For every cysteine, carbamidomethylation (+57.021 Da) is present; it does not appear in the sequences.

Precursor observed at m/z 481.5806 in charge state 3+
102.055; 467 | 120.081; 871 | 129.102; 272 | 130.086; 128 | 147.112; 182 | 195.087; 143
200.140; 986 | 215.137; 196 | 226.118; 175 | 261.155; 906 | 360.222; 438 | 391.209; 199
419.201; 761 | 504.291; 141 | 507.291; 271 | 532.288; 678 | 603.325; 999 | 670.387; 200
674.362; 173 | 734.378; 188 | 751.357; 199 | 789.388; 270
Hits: {"ELGHLAADEFVNK": "90%"}
Modified residues: none
Theoretical neutral mass: 1441.7201 Da
Measured neutral mass: 1441.720 Da
Stretches of unproven order: E1-A7, D8-E9
Explained peaks:
147.112: y1
261.155: y2
360.222: y3
507.291: y4
751.357: y6
129.102: y1-H2O
130.086: y1-NH3
419.201: b4-H2O
532.288: b5-H2O
603.325: b6-H2O
674.362: b7-H2O
789.388: b8-H2O
102.055: a1
215.137: a2
195.087: int(GH)
120.081: imm F

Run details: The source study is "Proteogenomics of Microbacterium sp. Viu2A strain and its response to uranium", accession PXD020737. Sample origin: Microbacterium sp. For digestion, trypsin was used. Data acquired on Q Exactive HF.